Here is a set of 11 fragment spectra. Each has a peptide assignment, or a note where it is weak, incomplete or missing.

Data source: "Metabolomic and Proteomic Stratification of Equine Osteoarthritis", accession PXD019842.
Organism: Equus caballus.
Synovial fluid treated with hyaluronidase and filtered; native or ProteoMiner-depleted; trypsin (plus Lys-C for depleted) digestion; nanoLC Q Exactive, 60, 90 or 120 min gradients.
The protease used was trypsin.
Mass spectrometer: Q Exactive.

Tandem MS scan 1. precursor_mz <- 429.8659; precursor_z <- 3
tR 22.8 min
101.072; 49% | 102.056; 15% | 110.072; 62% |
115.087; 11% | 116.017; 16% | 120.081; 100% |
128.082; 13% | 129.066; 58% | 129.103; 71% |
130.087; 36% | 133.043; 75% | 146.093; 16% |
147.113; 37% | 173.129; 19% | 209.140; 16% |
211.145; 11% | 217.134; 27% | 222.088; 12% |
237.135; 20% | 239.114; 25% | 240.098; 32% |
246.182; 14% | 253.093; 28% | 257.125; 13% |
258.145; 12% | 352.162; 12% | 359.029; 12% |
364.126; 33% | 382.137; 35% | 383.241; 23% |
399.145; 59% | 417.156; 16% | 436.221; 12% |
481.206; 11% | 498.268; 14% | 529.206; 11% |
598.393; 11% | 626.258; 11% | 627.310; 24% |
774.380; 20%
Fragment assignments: 120.08 (imm. F); 133.04 (imm. C(cam)); 129.10 (y1-H2O+); 110.07 (imm. H); 399.15 (b3-H2O+); 101.07 (a1+); 147.11 (y1+); 130.09 (y1-NH3+); 382.14 (internal EDH); 364.13 (internal EDH-H2O); 240.10 (b2-NH3+); 253.09 (internal DH); 239.11 (b2-H2O+); 627.31 (y5+); 383.24 (y3+); 774.38 (y6+); 237.14 (internal HV); 417.16 (b3+); 209.14 (internal HV-CO); 102.06 (imm. E); 246.18 (y2+); 498.27 (y4+); 257.13 (b2+); 352.16 (internal DHV); 436.22 (y7++); 529.21 (internal FEDH); 481.21 (internal EDHV); 626.26 (internal PFEDH)
Peptide matches:
1. QQC(+57.02)PFEDHVK (very strong)
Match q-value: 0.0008 | Precursor neutral mass: 1286.576 Da | Cleavage: one end was not made by the enzyme

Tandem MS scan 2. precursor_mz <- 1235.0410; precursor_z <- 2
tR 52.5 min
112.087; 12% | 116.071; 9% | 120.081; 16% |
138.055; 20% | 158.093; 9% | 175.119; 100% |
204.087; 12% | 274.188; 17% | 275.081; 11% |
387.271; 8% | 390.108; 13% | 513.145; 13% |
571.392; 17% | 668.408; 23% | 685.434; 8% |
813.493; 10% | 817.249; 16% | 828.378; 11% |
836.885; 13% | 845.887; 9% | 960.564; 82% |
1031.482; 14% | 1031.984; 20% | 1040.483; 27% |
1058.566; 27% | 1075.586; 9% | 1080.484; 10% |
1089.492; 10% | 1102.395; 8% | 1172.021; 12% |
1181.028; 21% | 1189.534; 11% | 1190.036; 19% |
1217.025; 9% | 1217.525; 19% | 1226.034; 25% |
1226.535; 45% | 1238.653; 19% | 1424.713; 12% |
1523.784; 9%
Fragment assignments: 175.12 (y1+); 960.56 (y8+); 1226.54 (precursor-NH3++); 1040.48 (y17++); 1058.57 (y9-NH3+); 1226.03 (precursor-H2O++); 668.41 (y6-NH3+); 1031.98 (y17-NH3++); 1238.65 (y10+); 571.39 (y5+); 274.19 (y2+); 817.25 (b6+); 120.08 (imm. F); 1031.48 (y17-H2O++); 390.11 (b3+); 1424.71 (y12+); 112.09 (imm. R-NH3); 275.08 (b2+); 813.49 (y7+); 1089.49 (y18-NH3++); 158.09 (y1-NH3+); 1075.59 (y9+); 1523.78 (y13+); 387.27 (y3+); 685.43 (y6+)
Peptide matches:
1. NC(+57.02)DLFEEVGEYDFQNALIVR and a calcium ion in place of two protons (+37.947 Da), position not fixed by the fragments (strong)
Species: Equus caballus | Precursor neutral mass: 2468.067 Da

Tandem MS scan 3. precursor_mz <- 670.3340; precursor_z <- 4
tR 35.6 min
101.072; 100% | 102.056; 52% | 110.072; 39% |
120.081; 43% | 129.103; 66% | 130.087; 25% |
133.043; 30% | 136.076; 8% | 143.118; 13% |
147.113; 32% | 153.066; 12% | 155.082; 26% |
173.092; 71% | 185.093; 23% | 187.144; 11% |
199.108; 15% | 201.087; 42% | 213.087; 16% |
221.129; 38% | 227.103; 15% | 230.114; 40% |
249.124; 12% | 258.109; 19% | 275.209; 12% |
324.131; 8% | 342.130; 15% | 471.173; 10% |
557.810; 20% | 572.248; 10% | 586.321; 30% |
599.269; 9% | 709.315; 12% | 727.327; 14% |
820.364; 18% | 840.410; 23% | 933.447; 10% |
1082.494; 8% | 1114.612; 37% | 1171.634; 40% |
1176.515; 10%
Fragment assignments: none
Peptide matches: none found
Precursor neutral mass: 2677.307 Da

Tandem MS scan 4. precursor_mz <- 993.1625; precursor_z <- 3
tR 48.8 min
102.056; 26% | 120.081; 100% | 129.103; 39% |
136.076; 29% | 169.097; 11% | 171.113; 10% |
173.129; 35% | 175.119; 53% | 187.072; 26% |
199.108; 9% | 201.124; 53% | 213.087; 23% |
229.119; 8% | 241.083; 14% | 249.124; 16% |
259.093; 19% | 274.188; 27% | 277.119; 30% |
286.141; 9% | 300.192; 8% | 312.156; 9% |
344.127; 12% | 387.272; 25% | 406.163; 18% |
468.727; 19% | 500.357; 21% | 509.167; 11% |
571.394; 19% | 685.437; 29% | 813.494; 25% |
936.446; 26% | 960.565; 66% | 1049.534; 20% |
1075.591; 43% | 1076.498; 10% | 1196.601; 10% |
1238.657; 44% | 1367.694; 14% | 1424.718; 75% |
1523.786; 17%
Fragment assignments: 120.08 (imm. F); 1424.72 (y12+); 960.57 (y8+); 175.12 (y1+); 201.12 (b2+); 1238.66 (y10+); 1075.59 (y9+); 173.13 (a2+); 277.12 (internal FE); 685.44 (y6+); 136.08 (imm. Y); 274.19 (y2+); 936.45 (b8+); 102.06 (imm. E); 187.07 (internal GE); 387.27 (y3+); 813.49 (y7+); 500.36 (y4+); 1049.53 (b9+); 259.09 (internal EE); 468.73 (b8++); 571.39 (y5+); 406.16 (internal FEE); 1523.79 (y13+); 249.12 (internal FE-CO); 241.08 (internal EE-H2O); 1367.69 (y11+); 509.17 (internal KNC(+47.98)D); 1196.60 (b10+); 286.14 (internal EVG); 300.19 (b3+); 229.12 (internal DL)
Peptide matches:
1. SLVKKNC(+47.98)DLFEEVGEYDFQNALIVR (weak)
Precursor neutral mass: 2976.466 Da

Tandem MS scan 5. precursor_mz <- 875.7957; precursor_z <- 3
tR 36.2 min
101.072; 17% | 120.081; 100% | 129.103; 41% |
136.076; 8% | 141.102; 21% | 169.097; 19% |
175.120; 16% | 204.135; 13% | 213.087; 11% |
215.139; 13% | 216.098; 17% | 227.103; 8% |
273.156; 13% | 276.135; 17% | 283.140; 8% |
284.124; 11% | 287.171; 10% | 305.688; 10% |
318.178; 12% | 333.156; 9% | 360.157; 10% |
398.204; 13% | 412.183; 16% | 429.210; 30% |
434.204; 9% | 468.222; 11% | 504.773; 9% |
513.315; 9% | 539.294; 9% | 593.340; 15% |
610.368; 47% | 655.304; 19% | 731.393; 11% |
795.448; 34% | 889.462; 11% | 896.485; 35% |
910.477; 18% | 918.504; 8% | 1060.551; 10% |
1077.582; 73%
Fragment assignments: 120.08 (imm. F); 1077.58 (y10+); 610.37 (y5+); 795.45 (y7+); 141.10 (internal PA-CO); 169.10 (internal PA); 276.14 (internal FQ); 101.07 (imm. Q); 175.12 (y1+); 593.34 (y5-NH3+); 215.14 (internal TI); 468.22 (internal PANGQ); 889.46 (b8+); 731.39 (b6+); 305.69 (y5++); 287.17 (b2+); 1060.55 (y10-NH3+); 333.16 (internal GFQ); 513.32 (y4+); 539.29 (y10++); 434.20 (internal TGFQ); 283.14 (internal PAN)
Peptide matches:
1. (+57.02)-TKTETITGFQVDAVPANGQPPIQR (very weak)
2. TK(+57.02)TETITGFQVDAVPANGQPPIQR (very weak)
Precursor neutral mass: 2624.365 Da

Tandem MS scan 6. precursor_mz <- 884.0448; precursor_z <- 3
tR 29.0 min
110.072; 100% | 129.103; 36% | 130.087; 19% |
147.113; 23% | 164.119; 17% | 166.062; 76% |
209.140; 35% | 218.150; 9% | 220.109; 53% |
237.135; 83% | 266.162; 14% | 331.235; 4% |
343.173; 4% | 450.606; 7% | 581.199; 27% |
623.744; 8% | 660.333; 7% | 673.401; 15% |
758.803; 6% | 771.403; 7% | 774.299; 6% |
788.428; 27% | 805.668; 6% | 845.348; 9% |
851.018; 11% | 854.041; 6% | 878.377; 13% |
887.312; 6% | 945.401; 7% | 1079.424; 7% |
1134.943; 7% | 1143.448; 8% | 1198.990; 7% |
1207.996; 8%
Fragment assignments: 110.07 (imm. H); 237.14 (b2+); 129.10 (y1-H2O+); 209.14 (a2+); 788.43 (y7+); 581.20 (b9++); 147.11 (y1+); 130.09 (y1-NH3+); 673.40 (y6+); 266.16 (internal HK); 851.02 (y21+++); 218.15 (y2+); 1143.45 (y19++); 1208.00 (b20-H2O++); 771.40 (y7-NH3+); 1134.94 (y19-NH3++); 1198.99 (y20-NH3++); 758.80 (b12++); 331.24 (y3+); 343.17 (internal DRA)
Peptide matches:
1. VHKEC(+57.02)C(+57.02)HGDLLEC(+57.02)ADDRADLAK plus a calcium ion in place of two protons (+37.947 Da), site not determined (weak)
Precursor neutral mass: 2649.113 Da

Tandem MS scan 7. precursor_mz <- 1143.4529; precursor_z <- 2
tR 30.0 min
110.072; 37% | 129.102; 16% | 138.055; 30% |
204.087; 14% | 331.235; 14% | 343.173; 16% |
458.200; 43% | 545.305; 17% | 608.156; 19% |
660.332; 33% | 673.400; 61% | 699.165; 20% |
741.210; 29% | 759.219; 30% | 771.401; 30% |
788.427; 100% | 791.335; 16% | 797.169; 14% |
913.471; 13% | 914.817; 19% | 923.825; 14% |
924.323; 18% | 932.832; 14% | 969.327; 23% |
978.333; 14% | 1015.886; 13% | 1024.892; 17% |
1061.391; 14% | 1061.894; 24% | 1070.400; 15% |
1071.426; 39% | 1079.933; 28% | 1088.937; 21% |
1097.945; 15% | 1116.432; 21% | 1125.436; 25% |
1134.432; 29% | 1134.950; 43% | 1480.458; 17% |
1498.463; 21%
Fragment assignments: 788.43 (y7+); 673.40 (y6+); 1134.95 (precursor-NH3++); 458.20 (internal ADDR); 110.07 (imm. H); 759.22 (b6+); 771.40 (y7-NH3+); 741.21 (b6-H2O+); 1134.43 (precursor-H2O++); 1061.89 (b18-NH3++); 969.33 (b16-H2O++); 1498.46 (b12+); 1480.46 (b12-H2O+); 343.17 (internal DRA); 129.10 (y1-H2O+); 1070.40 (b18++); 1061.39 (b18-H2O++); 331.24 (y3+); 978.33 (b16++)
Peptide matches:
1. EC(+57.02)C(+57.02)HGDLLEC(+57.02)ADDRADLAK + a calcium ion in place of two protons (+37.947 Da) (site open) (weak)
Precursor neutral mass: 2284.891 Da

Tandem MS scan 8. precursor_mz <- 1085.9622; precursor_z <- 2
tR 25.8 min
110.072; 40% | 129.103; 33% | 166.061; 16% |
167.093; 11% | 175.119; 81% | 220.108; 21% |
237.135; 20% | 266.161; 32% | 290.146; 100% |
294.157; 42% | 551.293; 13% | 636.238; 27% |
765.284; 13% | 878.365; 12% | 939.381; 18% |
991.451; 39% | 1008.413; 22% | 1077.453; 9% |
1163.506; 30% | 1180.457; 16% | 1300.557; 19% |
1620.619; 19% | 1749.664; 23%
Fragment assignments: 290.15 (y2+); 175.12 (y1+); 294.16 (b2+); 110.07 (imm. H); 991.45 (y8+); 129.10 (a1+); 266.16 (a2+); 1163.51 (y10+); 636.24 (y5+); 1749.66 (y14+); 1008.41 (b7+); 1300.56 (y11+); 1620.62 (y13+); 939.38 (y15++); 1180.46 (b9+); 765.28 (y6+); 551.29 (b4+); 878.37 (y7+); 1077.45 (precursor-NH3++)
Peptide matches:
1. (+57.02)-VHKEC(+57.02)C(+57.02)HGDLLEC(+57.02)ADDR (weak)
2. VH(+57.02)KEC(+57.02)C(+57.02)HGDLLEC(+57.02)ADDR (very weak)
Precursor neutral mass: 2169.910 Da

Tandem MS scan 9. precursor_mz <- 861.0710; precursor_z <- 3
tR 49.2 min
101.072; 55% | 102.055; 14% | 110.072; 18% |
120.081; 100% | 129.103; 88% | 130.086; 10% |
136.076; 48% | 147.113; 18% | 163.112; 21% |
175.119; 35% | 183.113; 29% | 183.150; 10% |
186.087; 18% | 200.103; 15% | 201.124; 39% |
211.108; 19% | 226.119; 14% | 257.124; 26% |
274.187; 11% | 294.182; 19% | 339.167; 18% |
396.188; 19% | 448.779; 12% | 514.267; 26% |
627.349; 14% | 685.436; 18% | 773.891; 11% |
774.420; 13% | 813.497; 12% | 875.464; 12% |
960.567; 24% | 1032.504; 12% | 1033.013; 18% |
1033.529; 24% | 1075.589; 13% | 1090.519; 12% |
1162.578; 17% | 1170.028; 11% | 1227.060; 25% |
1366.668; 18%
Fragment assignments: 120.08 (imm. F); 101.07 (imm. Q); 136.08 (imm. Y); 175.12 (y1+); 1227.06 (y20++); 960.57 (y8+); 685.44 (y6+); 1033.01 (y17++ isotope); 226.12 (b2-NH3+); 102.06 (imm. E); 1075.59 (y9+); 1032.50 (y17++); 813.50 (y7+); 1170.03 (y19++); 274.19 (y2+)
Peptide matches:
1. KNC(+57.02)DLFEEVGEYDFQNALIVR with a sodium ion in place of a proton (+21.982 Da); the site is not settled (weak)
Precursor neutral mass: 2580.191 Da

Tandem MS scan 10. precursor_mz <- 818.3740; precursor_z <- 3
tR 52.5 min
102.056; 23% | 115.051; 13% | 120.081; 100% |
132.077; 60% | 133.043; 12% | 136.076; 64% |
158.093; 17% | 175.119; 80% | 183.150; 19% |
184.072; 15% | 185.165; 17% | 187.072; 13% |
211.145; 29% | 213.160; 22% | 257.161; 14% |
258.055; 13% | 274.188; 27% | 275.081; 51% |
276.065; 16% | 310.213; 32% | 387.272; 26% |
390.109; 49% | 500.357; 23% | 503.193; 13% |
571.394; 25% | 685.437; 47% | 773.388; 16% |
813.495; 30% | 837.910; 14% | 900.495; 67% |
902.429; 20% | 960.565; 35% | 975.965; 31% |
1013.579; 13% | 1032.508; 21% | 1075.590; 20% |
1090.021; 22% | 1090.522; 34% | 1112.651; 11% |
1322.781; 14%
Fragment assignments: 120.08 (imm. F); 175.12 (y1+); 136.08 (imm. Y); 275.08 (b2+); 390.11 (b3+); 685.44 (y6+); 960.57 (y8+); 1090.52 (y18++ isotope); 975.97 (y16++); 813.50 (y7+); 274.19 (y2+); 387.27 (y3+); 571.39 (y5+); 500.36 (y4+); 102.06 (imm. E); 1090.02 (y18++); 213.16 (internal IV); 1032.51 (y17++); 902.43 (y15++); 1075.59 (y9+); 185.17 (internal IV-CO); 158.09 (y1-NH3+); 276.07 (internal C(+57.02)D); 837.91 (y14++); 257.16 (y2-NH3+); 187.07 (internal GE); 258.06 (b2-NH3+); 503.19 (b4+); 133.04 (imm. C(cam))
Peptide matches:
1. NC(+57.02)DLFEEVGEYDFQNALIVR plus a sodium ion in place of a proton (+21.982 Da), site not determined (strong)
Species: Equus caballus | Precursor neutral mass: 2452.100 Da

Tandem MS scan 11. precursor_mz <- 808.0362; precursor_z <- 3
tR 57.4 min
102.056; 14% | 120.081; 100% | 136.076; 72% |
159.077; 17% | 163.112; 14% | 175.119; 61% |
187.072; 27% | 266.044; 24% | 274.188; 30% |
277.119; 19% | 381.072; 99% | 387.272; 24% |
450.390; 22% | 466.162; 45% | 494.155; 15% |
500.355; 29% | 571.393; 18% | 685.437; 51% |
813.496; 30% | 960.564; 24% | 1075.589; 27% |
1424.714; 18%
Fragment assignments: 120.08 (imm. F); 381.07 (b3+); 136.08 (imm. Y); 175.12 (y1+); 685.44 (y6+); 466.16 (a4+); 274.19 (y2+); 813.50 (y7+); 500.36 (y4+); 187.07 (internal GE); 1075.59 (y9+); 266.04 (b2+); 960.56 (y8+); 387.27 (y3+); 277.12 (internal FE); 571.39 (y5+); 1424.71 (y12+); 159.08 (internal GE-CO); 494.16 (b4+); 102.06 (imm. E)
Peptide matches:
1. NC(+47.98)DLFEEVGEYDFQNALIVR (strong)
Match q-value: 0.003 | Species: Equus caballus | Precursor neutral mass: 2421.087 Da